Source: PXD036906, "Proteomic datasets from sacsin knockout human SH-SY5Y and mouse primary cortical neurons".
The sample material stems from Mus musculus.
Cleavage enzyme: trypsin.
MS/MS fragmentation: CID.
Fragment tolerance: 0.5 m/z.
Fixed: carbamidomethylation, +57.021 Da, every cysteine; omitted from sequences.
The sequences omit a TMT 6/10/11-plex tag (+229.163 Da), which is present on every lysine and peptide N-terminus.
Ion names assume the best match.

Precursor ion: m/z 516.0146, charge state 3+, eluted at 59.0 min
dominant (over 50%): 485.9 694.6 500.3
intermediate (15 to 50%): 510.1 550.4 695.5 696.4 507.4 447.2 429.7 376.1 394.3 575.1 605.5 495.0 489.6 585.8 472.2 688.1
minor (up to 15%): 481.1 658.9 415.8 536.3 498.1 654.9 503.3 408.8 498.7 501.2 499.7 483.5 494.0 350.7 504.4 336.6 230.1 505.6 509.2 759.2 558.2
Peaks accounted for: 376.1 = y1 +K; 447.2 = y2 +A; 575.1 = y3 +Q; 350.7 = b2^2 +KL; 394.3 = b3^2 +S; 429.7 = b4^2 +A; 485.9 = b5^2 +L; 550.4 = b6^2 +Q; 585.8 = b7^2 +A; 558.2 = y3-NH3; 510.1 = p-H2O^3
What it could be:
* KLSALQAK (confidence 99%)
Mods: only the fixed ones; Formula: C62[13C]12H131N14[15N]3O17; Precursor mass error: -0.2 ppm; Matched intensity: 42%; Bonds covered: 6 of 7; From protein: FERM and PDZ domain-containing protein 4 (Frmpd4, A2AFR3); Residues whose order the peaks leave open: K1-L2